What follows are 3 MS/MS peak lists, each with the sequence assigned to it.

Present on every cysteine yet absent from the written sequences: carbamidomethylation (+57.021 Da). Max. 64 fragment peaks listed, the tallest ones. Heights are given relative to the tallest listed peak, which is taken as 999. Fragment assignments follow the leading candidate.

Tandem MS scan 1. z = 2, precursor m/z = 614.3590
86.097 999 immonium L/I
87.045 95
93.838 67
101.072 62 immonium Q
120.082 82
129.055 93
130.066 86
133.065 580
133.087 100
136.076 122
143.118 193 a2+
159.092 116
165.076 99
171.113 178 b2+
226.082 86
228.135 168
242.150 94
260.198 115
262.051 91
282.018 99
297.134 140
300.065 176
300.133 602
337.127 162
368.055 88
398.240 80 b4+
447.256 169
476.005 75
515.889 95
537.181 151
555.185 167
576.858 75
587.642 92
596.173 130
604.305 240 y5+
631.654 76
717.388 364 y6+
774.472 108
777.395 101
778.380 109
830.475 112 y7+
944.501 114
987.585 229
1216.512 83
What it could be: {"GILNIISQNQK": 0.99}
Monoisotopic mass: 1226.6983 Da
Protein's organism: Saccharomyces cerevisiae

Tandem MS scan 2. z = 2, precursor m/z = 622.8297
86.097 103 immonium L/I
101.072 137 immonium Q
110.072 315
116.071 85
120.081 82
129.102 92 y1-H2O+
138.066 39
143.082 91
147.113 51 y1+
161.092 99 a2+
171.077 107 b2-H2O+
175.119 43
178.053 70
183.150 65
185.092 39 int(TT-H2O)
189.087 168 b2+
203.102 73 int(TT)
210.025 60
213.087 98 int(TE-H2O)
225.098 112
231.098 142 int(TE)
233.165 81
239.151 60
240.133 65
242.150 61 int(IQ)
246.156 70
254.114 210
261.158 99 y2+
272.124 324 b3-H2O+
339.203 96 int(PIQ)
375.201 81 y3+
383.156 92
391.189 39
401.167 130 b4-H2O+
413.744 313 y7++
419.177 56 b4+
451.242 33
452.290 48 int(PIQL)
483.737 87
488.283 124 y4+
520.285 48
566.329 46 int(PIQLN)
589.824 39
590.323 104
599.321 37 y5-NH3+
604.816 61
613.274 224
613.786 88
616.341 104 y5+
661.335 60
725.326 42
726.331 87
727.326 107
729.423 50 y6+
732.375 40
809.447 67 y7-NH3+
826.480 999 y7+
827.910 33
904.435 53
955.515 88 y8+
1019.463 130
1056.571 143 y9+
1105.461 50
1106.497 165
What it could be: {"STTEPIQLNNK": 0.99}
Monoisotopic mass: 1243.6408 Da

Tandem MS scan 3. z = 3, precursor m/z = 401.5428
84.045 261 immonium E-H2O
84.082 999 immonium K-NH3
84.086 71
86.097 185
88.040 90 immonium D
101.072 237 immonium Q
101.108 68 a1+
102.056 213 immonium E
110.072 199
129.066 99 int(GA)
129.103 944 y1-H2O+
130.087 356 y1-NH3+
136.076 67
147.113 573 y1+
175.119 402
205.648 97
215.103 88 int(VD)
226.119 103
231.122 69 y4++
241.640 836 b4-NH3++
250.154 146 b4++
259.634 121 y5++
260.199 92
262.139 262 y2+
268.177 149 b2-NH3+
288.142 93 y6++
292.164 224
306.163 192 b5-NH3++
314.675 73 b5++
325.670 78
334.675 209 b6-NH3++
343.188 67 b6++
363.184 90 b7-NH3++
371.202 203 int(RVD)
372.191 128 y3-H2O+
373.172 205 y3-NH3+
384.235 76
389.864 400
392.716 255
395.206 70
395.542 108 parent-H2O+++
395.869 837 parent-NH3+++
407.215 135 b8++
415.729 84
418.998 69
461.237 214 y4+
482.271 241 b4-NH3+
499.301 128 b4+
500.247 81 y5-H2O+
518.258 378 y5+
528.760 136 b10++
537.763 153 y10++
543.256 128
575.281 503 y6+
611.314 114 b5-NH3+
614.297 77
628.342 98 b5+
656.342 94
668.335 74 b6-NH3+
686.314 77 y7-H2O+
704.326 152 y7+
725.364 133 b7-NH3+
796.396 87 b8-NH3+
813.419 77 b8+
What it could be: {"KRVDEGGAQDK": 0.99}
Monoisotopic mass: 1201.6051 Da

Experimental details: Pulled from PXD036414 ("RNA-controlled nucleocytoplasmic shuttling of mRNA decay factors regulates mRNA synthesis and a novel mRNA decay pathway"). Taxonomy: Saccharomyces cerevisiae. The study asks how nucleocytoplasmic shuttling of the yeast mRNA decay factor Xrn1, imported by the karyopherin Kap120 through two nuclear localization sequences, controls mRNA synthesis and decay. Proteomics runs profile the interactome of FLAG-tagged Xrn1 purified from yeast. FLAG-tagged Xrn1 interactome affinity purified from yeast, separated by SDS-PAGE, in-gel trypsin digestion, LC-MS/MS on Q Exactive. The sample was digested using trypsin. Spectra were acquired by HCD fragmentation; the instrument was Q Exactive.